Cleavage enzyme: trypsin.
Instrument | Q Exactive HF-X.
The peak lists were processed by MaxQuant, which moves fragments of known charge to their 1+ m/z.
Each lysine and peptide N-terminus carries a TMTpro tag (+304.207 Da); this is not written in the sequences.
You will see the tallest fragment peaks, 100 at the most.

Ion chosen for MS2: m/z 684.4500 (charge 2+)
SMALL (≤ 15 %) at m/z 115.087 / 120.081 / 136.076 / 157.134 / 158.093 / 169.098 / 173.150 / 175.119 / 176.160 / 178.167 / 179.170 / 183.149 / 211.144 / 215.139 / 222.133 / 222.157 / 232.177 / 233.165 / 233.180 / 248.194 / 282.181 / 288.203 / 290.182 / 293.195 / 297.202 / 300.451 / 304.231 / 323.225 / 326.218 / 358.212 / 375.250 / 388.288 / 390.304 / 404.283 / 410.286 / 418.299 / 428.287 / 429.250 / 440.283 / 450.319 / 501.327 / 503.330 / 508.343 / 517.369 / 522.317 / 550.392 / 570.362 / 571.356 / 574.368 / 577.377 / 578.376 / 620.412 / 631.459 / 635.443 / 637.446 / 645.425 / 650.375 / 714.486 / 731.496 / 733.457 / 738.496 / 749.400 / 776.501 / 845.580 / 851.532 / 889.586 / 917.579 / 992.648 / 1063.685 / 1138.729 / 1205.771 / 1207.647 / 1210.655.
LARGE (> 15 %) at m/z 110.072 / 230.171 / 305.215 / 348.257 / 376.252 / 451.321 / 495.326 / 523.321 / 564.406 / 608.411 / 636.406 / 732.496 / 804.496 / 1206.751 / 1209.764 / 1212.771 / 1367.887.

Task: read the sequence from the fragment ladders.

In neutral form, the 2+ precursor at m/z 684.4500 has a mass of 1366.885 Da.

y series, C-terminal end first, starting from the mass of water plus a proton (19.018):
y1 451.321: +432.303 = K(+304.21)
y2 564.406: +113.085 = L/I
y3 635.443: +71.037 = A
y4 732.496: +97.053 = P
y5 845.580: +113.084 = L/I
y6 992.648: +147.068 = F
Taking the last y ion from MH+ leaves 375.24 = A with the terminal +304.21

For the b series, read from the N-terminus and start from a proton (1.007):
b1 376.252: +375.245 = A with the terminal +304.21
b2 523.321: +147.069 = F
b3 636.406: +113.085 = L/I
b4 733.457: +97.051 = P
b5 804.496: +71.039 = A
b6 917.579: +113.083 = L/I
Between the last b ion and the whole peptide (MH+ - H2O): 432.30 = K(+304.21)

The match is the peptide AFLPALK. Its calculated mass is 1366.883 Da. The masses do not tell L from I, so that choice is not read from the ladders.

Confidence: 99%
Interpreted peaks:
ion	m/z
immonium F	120.081
int. PA	169.098
int. LP-CO	183.149
int. LP	211.144
int. LPA	282.181
cleaved tag	305.215
a1	348.257
int. FLP	358.212
b1	376.252
int. FLPA	429.250
y1	451.321
a2	495.326
b2	523.321
y2	564.406
a3	608.411
y3	635.443
b3	636.406
y4-H2O	714.486
y4	732.496
b4	733.457
a5	776.501
b5	804.496
y5	845.580
a6	889.586
b6	917.579
y6	992.648
prec	1367.887